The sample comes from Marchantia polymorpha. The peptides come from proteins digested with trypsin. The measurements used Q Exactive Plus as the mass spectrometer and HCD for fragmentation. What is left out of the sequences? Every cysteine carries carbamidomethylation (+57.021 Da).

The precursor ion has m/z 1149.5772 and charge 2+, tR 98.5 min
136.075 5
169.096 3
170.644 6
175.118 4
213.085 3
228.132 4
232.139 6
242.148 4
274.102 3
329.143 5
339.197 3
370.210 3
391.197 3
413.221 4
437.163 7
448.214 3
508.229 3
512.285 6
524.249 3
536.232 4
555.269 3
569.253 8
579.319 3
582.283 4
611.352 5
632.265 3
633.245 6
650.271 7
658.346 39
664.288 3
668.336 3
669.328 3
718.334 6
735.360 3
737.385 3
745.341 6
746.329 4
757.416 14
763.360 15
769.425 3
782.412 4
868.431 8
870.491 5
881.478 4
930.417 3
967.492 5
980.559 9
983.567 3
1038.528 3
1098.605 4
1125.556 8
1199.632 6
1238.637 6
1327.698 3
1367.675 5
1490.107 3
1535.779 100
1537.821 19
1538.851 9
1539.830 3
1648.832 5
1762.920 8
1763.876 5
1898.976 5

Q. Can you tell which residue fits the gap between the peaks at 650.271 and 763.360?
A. The difference is 113.089, which corresponds to leucine or isoleucine (L/I), residue mass 113.084.

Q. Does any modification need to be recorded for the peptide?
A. Modifications to report: none.

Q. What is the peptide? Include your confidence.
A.
#1 YSADVNIPAELSAVMSAAYIGR [99%]

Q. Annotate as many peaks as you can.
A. y1 = 175.118 | y2 = 232.139 | y5 = 579.319 | y7 = 737.385 | y8 = 868.431 | y9 = 967.492 | y10 = 1038.528 | y11 = 1125.556 | y12 = 1238.637 | y13 = 1367.675 | y15 = 1535.779 | y16 = 1648.832 | y17 = 1762.920 | b4 = 437.163 | b5 = 536.232 | b6 = 650.271 | b7 = 763.360 | b6-H2O = 632.265 | b6-NH3 = 633.245 | b7-H2O = 745.341 | b7-NH3 = 746.329 | a7 = 735.360 | internal-PA = 169.096 | internal-NI = 228.132 | internal-SAD = 274.102 | internal-DVN = 329.143 | imm(Y) = 136.075

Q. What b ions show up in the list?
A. b4, b5, b6 and b7.

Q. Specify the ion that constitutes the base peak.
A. The peak at m/z 1535.779 is y15: the last 15 residues (PAELSAVMSAAYIGR), charge 1+.

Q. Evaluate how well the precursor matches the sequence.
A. Calculated m/z: 1149.5754; error: +1.6 ppm.